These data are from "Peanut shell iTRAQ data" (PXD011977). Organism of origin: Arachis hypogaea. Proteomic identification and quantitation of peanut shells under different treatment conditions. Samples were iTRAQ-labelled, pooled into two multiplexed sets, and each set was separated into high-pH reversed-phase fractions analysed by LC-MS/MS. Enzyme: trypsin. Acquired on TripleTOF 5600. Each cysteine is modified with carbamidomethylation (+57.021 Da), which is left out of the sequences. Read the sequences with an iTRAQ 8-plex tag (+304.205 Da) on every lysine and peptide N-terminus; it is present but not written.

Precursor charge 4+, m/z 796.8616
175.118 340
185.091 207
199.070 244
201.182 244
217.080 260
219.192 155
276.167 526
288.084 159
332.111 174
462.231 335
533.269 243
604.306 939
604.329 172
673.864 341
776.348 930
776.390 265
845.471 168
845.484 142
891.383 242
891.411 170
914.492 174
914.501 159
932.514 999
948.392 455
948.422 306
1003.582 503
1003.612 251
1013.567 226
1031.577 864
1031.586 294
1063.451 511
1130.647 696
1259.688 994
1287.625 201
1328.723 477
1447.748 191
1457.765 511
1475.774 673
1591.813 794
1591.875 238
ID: RAPSESVVESELTTDDTN(deam)GN(deam)GDAAGETR, probability 80%; alternatively RAPSESVVESELTTDDTNGN(deam)GDAAGETR picked at isotope +1, probability 10%
Deamidation and a 13C precursor both add about 1 Da.
Species: Arachis hypogaea
Fragment matches (best match):
- y_1, 175.118
- internal PS, 185.091
- internal SE-H2O, 199.070
- internal SE, 217.080
- y_2, 276.167
- internal N(deam)GN(deam), 288.084
- internal TDD, 332.111
- y_4, 462.231
- y_5, 533.269
- y_6, 604.306
- b_10^2+, 673.864
- y_8, 776.348
- b_5, 845.484
- y_9, 891.383
- b_6-H2O, 914.501
- b_6, 932.514
- y_10, 948.392
- a_7, 1003.582
- b_7-H2O, 1013.567
- b_7, 1031.577
- b_8, 1130.647
- b_9, 1259.688
- b_10-H2O, 1328.723
- b_11-H2O, 1457.765
- b_11, 1475.774